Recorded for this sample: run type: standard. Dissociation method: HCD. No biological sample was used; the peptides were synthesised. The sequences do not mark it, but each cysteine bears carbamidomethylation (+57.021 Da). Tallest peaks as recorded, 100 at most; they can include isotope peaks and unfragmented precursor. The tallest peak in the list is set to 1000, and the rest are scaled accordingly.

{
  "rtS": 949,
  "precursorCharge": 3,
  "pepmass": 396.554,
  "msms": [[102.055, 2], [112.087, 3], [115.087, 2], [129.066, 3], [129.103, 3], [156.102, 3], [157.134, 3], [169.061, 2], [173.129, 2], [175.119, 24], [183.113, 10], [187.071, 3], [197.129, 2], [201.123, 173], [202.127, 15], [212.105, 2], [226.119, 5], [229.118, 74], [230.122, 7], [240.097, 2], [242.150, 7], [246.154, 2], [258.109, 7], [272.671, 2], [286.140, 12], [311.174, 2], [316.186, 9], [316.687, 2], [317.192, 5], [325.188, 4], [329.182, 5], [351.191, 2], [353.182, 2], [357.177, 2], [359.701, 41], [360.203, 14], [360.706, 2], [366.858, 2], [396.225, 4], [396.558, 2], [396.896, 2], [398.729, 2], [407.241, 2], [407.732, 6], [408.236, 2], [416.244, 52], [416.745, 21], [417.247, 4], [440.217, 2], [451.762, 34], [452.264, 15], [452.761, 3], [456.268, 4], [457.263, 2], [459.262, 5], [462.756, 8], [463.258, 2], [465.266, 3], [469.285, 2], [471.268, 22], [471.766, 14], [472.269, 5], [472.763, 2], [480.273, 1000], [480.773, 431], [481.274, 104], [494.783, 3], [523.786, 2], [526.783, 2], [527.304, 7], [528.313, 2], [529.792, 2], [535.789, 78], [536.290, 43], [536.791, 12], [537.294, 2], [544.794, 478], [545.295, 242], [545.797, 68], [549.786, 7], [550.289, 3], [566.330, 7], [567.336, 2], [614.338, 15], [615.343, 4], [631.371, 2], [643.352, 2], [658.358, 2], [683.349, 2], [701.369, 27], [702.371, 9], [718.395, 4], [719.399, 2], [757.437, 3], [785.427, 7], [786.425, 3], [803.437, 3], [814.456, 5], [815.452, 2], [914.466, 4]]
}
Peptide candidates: {"VEGALSSARAAR": "confident"}
Modifications: none
Molecular formula: C48H86N18O17
Calculated monoisotopic mass: 1186.6418 Da
Bonds covered: 9 of 11
Ions assigned: 102.06: immonium E, 112.09: immonium R-17, 129.07: GA internal, 169.06: EG-18 internal, 175.12: y1, 187.07: EG internal, 201.12: a2, 202.13: a2 iso1, 229.12: b2, 230.12: b2 iso1, 240.10: EGA-18 internal, 242.15: GAL internal, 246.15: y2, 258.11: EGA internal, 272.67: y5^2, 286.14: b3, 316.19: y6^2, 316.69: y6^2 iso1, 329.18: a4, 351.19: y7-17^2, 357.18: b4, 359.70: y7^2, 360.20: y7^2 iso1, 360.71: y7^2 iso2, 407.24: y8-18^2, 407.73: y8-17^2, 408.24: y8-17^2 iso1, 416.24: y8^2, 416.75: y8^2 iso1, 417.25: y8^2 iso2, 451.76: y9^2, 452.26: y9^2 iso1, 452.76: y9^2 iso2, 456.27: y4-17, 471.27: y10-18^2, 471.77: y10-18^2 iso1, 472.27: y10-18^2 iso2, 480.27: y10^2, 480.77: y10^2 iso1, 481.27: y10^2 iso2, 527.30: y5-17, 535.79: y11-18^2, 536.29: y11-18^2 iso1, 536.79: y11-18^2 iso2, 537.29: y11-18^2 iso3, 544.79: y11^2, 545.30: y11^2 iso1, 545.80: y11^2 iso2, 614.34: y6-17, 615.34: y6-17 iso1, 701.37: y7-17, 702.37: y7-17 iso1, 718.40: y7, 719.40: y7 iso1, 814.46: y8-17